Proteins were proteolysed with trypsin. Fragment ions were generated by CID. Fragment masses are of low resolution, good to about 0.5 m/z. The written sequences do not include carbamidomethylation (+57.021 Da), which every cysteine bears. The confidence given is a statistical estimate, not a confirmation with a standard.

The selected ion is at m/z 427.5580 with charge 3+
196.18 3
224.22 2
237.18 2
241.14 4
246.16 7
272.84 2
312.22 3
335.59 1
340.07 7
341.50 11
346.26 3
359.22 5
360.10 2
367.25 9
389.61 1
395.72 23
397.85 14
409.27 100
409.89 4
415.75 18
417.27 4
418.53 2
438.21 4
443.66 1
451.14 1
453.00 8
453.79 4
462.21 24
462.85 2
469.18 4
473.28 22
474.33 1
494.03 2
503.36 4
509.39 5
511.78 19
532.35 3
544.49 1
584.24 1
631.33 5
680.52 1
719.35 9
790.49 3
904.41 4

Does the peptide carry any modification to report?
Negative.

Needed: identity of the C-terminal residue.
Arginine (R).

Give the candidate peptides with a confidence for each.
* EEVEHIANLAR	0.99

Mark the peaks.
462.21: y8++ or b8++
395.72: b7-H2O++
473.28: y4
511.78: y9++
397.85: y7++
719.35: b6-H2O
453.00: b8-H2O++
340.07: b3-H2O
246.16: y2
359.22: y3
509.39: b9-H2O++
469.18: b4-H2O
904.41: b8-H2O
241.14: b2-H2O
237.18: y4++
360.10: y3 isotope
474.33: y4 isotope

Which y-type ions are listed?
y2, y3, y4, y7 and y9.